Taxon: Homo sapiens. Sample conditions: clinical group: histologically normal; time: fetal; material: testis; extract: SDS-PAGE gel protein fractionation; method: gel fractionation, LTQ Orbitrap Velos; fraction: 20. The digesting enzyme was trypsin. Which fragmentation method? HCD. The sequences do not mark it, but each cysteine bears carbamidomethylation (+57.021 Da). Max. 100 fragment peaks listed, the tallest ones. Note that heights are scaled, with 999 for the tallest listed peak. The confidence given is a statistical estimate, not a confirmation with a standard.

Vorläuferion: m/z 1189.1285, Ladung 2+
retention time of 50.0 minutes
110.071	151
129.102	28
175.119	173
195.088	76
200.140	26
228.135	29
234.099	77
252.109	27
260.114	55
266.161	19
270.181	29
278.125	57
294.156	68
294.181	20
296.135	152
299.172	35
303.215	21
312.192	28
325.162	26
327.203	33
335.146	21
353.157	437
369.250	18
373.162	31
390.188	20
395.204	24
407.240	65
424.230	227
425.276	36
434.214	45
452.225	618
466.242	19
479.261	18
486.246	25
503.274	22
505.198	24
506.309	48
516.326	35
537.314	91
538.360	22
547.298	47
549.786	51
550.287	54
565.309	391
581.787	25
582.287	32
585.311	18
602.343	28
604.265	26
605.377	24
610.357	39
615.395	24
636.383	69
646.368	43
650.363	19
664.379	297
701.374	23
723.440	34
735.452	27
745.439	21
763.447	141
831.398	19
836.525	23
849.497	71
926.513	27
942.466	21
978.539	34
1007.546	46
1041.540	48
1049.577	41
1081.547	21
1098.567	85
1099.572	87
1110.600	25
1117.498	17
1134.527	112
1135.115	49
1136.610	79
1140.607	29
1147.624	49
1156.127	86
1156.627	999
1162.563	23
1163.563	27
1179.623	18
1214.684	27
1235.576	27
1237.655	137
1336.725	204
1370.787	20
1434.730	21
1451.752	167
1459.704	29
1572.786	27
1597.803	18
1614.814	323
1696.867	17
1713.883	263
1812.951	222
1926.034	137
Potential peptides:
#1 GTHGVIVVYDVTSAESFVNVKR: almost certain
Elemental formula: C106H169N29O33; Theoretical neutral mass: 2376.2438 Da; Intensity explained: 64%; Bond coverage: 17 of 21; From protein: Ras-related protein Rab-35 (RAB35, Q15286); Residues: 80-101; Organism: Homo sapiens; Order not shown by the fragments: G1-H3, S16-F17, N19-V20
Interpreted peaks:
| m/z | ion |
|---|---|
| 175.119 | y1 |
| 303.215 | y2 |
| 516.326 | y4 |
| 615.395 | y5 |
| 849.497 | y7 |
| 978.539 | y8 |
| 1049.577 | y9 |
| 1136.610 | y10 |
| 1237.655 | y11 |
| 1336.725 | y12 |
| 1451.752 | y13 |
| 1614.814 | y14 |
| 1713.883 | y15 |
| 1812.951 | y16 |
| 1926.034 | y17 |
| 296.135 | b3 |
| 353.157 | b4 |
| 452.225 | b5 |
| 565.309 | b6 |
| 664.379 | b7 |
| 763.447 | b8 |
| 926.513 | b9 |
| 1041.540 | b10 |
| 1140.607 | b11 |
| 1434.730 | y13-NH3 |
| 1696.867 | y15-NH3 |
| 278.125 | b3-H2O |
| 335.146 | b4-H2O |
| 434.214 | b5-H2O |
| 547.298 | b6-H2O |
| 646.368 | b7-H2O |
| 745.439 | b8-H2O |
| 325.162 | a4 |
| 424.230 | a5 |
| 537.314 | a6 |
| 636.383 | a7 |
| 735.452 | a8 |
| 195.088 | int. HG |
| 270.181 | int. GVI |
| 294.156 | int. HGV |
| 369.250 | int. GVIV |
| 395.204 | int. THGV |
| 407.240 | int. HGVI |
| 110.071 | imm H |